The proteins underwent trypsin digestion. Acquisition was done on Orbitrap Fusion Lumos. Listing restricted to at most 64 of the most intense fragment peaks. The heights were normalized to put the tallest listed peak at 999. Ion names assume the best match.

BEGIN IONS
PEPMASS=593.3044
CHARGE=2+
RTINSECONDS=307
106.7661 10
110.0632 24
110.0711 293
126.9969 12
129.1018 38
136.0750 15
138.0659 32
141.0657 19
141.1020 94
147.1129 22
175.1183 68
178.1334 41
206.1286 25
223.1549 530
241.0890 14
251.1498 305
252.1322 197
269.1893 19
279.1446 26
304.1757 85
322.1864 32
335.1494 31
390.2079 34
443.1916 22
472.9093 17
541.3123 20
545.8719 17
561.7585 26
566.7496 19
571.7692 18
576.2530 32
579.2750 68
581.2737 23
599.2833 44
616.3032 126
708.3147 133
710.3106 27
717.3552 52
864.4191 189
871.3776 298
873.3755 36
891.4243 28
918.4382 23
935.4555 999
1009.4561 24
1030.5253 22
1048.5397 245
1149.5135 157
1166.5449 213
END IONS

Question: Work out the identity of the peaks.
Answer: y_1 +R (175.1183), y_3 +SQ (390.2079), y_5 +PE (616.3032), y_6 +T (717.3552), y_7 +F (864.4191), y_8 +A (935.4555), y_9 +I (1048.5397), b_2 +HI (251.1498), b_3 +A (322.1864), y_9-H2O (1030.5253), b_3-H2O (304.1757), a_2 (223.1549), imm(H) (110.0711)

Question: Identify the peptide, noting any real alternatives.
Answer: HIAFTPESQR, 99%

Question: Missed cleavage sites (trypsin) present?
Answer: No.